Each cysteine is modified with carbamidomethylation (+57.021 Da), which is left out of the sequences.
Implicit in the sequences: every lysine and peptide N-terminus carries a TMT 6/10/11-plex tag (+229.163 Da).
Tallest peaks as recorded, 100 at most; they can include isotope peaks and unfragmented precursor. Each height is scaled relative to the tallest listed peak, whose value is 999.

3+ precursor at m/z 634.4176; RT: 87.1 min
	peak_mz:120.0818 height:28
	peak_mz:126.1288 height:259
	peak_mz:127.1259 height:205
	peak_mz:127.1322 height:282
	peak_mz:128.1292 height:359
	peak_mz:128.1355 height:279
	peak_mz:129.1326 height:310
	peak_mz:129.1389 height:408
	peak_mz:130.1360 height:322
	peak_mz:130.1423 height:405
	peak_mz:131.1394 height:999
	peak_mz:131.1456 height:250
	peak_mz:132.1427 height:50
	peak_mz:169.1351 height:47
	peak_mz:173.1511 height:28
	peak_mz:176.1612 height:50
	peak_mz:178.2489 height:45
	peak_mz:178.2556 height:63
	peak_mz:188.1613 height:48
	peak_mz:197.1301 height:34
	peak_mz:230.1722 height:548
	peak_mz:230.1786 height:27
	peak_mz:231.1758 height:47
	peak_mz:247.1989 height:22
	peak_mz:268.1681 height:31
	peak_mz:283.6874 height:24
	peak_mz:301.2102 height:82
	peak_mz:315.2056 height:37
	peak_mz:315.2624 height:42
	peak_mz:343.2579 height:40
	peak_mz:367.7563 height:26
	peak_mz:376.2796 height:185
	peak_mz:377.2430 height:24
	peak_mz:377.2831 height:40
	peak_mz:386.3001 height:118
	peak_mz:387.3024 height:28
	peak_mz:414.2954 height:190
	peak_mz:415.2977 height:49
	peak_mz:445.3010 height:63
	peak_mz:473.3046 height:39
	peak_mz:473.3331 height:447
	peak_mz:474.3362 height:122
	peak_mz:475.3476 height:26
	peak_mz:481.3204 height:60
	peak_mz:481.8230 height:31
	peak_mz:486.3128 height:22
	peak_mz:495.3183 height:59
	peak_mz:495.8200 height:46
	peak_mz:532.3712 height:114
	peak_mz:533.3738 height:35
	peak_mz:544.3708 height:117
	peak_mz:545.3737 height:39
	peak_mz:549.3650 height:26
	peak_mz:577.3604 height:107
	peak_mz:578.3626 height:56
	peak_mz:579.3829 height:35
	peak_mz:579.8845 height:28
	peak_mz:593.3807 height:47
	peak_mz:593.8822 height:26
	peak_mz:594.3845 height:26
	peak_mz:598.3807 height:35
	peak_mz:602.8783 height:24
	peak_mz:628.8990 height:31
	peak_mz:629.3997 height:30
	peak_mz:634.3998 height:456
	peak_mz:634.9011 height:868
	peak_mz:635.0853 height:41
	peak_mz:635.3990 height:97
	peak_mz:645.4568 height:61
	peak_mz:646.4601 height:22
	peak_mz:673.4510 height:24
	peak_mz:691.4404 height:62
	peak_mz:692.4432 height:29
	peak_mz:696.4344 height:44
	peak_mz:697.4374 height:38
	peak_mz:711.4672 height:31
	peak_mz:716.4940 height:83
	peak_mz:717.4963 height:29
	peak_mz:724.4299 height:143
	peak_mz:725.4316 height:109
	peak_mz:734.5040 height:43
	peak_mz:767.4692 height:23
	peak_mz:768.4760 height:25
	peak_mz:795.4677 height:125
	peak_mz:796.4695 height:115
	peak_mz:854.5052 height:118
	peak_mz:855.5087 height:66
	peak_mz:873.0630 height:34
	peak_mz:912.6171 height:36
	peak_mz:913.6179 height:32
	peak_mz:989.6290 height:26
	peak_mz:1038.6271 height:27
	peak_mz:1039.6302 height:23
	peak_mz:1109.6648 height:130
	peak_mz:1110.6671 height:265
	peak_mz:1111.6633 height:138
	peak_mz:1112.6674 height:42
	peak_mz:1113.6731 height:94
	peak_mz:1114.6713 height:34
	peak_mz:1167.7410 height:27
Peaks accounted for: 376.2796 -> y(1) +K, 475.3476 -> y(2) +V, 532.3712 -> y(3) +G, 645.4568 -> y(4) +L, 716.4940 -> y(5) +A, 912.6171 -> y(7) +PV, 1167.7410 -> y(10) +PGT, 377.2430 -> b(1) +F, 734.5040 -> b(2) +K, 367.7563 -> b(2)++, 989.6290 -> b(5) +PGT, 495.3183 -> b(5)++, 593.3807 -> b(7)++ +PV, 628.8990 -> b(8)++ +A, 486.3128 -> b(5)-H2O++, 120.0818 -> immonium F, 230.1722 -> whole tag, 126.1288 -> reporter, 127.1259 -> reporter, 127.1322 -> reporter, 128.1292 -> reporter, 128.1355 -> reporter, 129.1326 -> reporter, 129.1389 -> reporter, 130.1360 -> reporter, 130.1423 -> reporter, 131.1394 -> reporter, 131.1456 -> reporter, 132.1427 -> reporter iso1, 231.1758 -> whole tag iso1, 377.2831 -> y(1) iso1, 495.8200 -> b(5)++ iso1, 533.3738 -> y(3) iso1, 593.8822 -> b(7)++ iso1, 594.3845 -> b(7)++ iso2, 629.3997 -> b(8)++ iso1, 646.4601 -> y(4) iso1, 717.4963 -> y(5) iso1, 913.6179 -> y(7) iso1
First choice: FKPGTPVALGVK
Estimated probability: 99%
Mods: only the fixed ones | Formula: C82[13C]12H156N17[15N]3O20 | Theoretical neutral mass: 1900.2118 Da | Mass error: +10.1 ppm | Intensity explained: 52% | Bond coverage: 8 of 11 | Organism: Desulfitobacterium hafniense | Measured neutral mass: 1900.231 Da | Specificity: one end was not made by the enzyme

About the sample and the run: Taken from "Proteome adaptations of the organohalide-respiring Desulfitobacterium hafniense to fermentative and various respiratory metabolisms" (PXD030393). Sample source (organism): Desulfitobacterium hafniense DCB-2. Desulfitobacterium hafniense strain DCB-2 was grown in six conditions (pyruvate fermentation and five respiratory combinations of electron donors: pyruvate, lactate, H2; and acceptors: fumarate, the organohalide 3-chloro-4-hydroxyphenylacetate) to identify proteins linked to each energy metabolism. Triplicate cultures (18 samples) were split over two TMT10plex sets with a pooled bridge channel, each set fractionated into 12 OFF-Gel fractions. Sample details: strain: DCB-2; material: cells; extract: OFF-Gel peptide fraction; fraction: 12. enzyme=trypsin. Acquired on Orbitrap Fusion Lumos with HCD.